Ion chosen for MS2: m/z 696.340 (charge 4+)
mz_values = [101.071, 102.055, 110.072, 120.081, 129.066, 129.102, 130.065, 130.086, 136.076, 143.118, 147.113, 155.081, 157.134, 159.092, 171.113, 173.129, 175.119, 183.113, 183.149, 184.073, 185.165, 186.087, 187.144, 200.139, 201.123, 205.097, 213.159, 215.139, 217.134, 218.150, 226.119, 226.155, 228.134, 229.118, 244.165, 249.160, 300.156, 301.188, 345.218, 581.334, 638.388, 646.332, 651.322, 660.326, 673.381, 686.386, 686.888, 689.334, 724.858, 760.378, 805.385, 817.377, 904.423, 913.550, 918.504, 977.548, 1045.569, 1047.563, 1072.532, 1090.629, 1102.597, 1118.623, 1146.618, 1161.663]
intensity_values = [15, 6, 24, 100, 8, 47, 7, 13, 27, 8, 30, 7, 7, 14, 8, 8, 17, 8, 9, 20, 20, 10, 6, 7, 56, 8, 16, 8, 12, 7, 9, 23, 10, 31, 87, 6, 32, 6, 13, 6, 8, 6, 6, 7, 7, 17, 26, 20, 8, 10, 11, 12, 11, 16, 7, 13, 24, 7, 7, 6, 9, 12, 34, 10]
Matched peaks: 147.113 (y1); 218.150 (y2); 689.334 (y6); 760.378 (y7); 904.423 (y9); 129.066 (b2); 226.119 (b3); 129.102 (y1-H2O); 130.086 (y1-NH3); 200.139 (y2-H2O); 201.123 (y2-NH3); 101.071 (a2); 186.087 (int. GAG); 120.081 (Imm-F); 159.092 (Imm-W)
Putative peptide: AGPFGQLFRPDNFVFGQSGAGNNWAK
Confidence in the match: good, 90%
Alternative assignments: none in contention
Modified residues: none
Molecular formula: C128H180N36O35
Intensity explained: 34%
Bond coverage: 7 of 25
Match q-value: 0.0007
Source protein: Tubulin beta chain (tub-2, P05220)
Protein positions: 78-103
Protein's organism: Neurospora crassa
Neutral mass: 2781.331 Da
Stretches of unproven order: A1-G2, F4-Q17, S18-G19, G21-W24

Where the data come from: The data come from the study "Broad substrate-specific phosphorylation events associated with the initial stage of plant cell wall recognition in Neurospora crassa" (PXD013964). Organism: Neurospora crassa. Sample conditions: strain: FGSC 2489; genotype: wild type; medium: Vogel's salts, pre-grown on 2% sucrose; treatment: glucomannodextrins; dose: 2 mM; time: 2 minute. Peptides were generated by digestion with trypsin. Mass spectrometer: Q Exactive.